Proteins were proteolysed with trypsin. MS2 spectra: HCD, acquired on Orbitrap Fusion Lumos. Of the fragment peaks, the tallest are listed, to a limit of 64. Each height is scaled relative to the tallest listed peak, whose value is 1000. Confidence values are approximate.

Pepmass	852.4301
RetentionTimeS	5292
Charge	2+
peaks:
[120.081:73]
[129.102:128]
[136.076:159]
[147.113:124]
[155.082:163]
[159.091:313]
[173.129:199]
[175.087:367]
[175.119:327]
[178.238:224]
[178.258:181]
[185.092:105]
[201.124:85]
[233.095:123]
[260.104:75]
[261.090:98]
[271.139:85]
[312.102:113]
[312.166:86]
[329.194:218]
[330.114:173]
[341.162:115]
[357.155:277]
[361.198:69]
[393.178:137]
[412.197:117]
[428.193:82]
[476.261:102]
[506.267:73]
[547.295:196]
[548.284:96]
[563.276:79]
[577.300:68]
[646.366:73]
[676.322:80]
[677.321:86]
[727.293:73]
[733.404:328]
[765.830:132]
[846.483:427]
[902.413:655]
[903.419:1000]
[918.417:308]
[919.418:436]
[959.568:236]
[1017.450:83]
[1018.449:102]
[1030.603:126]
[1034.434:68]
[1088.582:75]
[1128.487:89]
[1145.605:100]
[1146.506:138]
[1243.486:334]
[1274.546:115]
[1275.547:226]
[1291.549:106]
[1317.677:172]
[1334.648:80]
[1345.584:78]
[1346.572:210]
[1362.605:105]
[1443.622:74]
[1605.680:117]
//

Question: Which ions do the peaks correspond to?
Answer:
  120.081 F immonium
  173.129 a2+
  175.119 y1+
  201.124 b2+
  312.166 y3-NH3+
  329.194 y3+
  476.261 y4+
  547.295 y5+
  646.366 y6+
  727.293 b8-H2O+
  733.404 y7+
  846.483 y8+
  959.568 y9+
  1030.603 y10+
  1317.677 y13+

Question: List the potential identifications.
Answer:
1. ISGEGDDAIISVAFPGR, probable, 90%

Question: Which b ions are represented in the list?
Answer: b2.

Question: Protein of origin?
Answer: ATP-dependent DNA helicase (Moth_2014, Q2RGX9), residues 698 to 714; the same sequence is also encoded elsewhere (other genes: 1).